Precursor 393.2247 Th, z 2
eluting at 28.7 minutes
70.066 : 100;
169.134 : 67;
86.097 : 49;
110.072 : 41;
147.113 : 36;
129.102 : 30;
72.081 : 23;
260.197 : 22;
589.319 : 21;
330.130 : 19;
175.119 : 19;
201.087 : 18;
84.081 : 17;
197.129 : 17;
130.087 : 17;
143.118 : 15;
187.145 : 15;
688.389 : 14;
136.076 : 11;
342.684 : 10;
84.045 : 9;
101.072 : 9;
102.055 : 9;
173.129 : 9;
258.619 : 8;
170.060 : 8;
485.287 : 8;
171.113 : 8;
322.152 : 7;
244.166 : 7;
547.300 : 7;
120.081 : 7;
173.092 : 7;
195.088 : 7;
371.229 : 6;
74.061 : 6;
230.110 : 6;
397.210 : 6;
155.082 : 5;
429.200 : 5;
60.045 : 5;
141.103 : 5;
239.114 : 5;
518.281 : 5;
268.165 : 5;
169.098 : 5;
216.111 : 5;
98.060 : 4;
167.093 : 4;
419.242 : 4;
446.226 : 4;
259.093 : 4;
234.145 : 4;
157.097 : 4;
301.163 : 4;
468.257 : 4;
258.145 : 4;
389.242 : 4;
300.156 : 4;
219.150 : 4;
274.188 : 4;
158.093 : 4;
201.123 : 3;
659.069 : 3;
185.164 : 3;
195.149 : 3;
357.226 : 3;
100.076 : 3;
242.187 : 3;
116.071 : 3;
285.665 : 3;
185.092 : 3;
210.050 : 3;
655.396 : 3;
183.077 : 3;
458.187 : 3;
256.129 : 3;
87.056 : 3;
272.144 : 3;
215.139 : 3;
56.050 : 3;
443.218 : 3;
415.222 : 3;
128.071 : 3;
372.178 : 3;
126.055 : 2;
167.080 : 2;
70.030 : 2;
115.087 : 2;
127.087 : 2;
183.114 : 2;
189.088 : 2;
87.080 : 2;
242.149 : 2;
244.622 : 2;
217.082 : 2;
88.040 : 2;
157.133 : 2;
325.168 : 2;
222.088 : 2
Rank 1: PVAEELK - 99%
Modified residues: none
Molecular formula: C35H60N8O12
Error: +2.3 ppm
Share of listed intensity explained: 61%
Bond coverage: 6 of 6
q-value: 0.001
Source protein: Probable phosphoglycerate kinase (pgk-1, P91427)
Location: 79-85
Peak labels: imm(P) at 70.066 | imm(V) at 72.081 | imm(E-18) at 84.045 | imm(K-17) at 84.081 | imm(L/I) at 86.097 | imm(E) at 102.055 | y1-18 at 129.102 | y1-17 at 130.087 | int(VA-28) at 143.118 | y1 at 147.113 | a2 at 169.134 | int(VA) at 171.113 | int(AE-28) at 173.092 | int(AE-18) at 183.077 | b2 at 197.129 | int(AE) at 201.087 | y2-18 at 242.187 | int(EE) at 259.093 | y2 at 260.197 | b3 at 268.165 | int(VAE) at 300.156 | int(AEE) at 330.130 | y3-18 at 371.229 | int(EEL) at 372.178 | y3 at 389.242 | b4 at 397.210 | int(VAEE) at 429.200 | y4 at 518.281 | y5 at 589.319 | y6 at 688.389

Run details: Organisms in this study: Caenorhabditis elegans and Homo sapiens. The digesting enzyme was trypsin. Mass spectrometer Q Exactive HF, fragmentation HCD.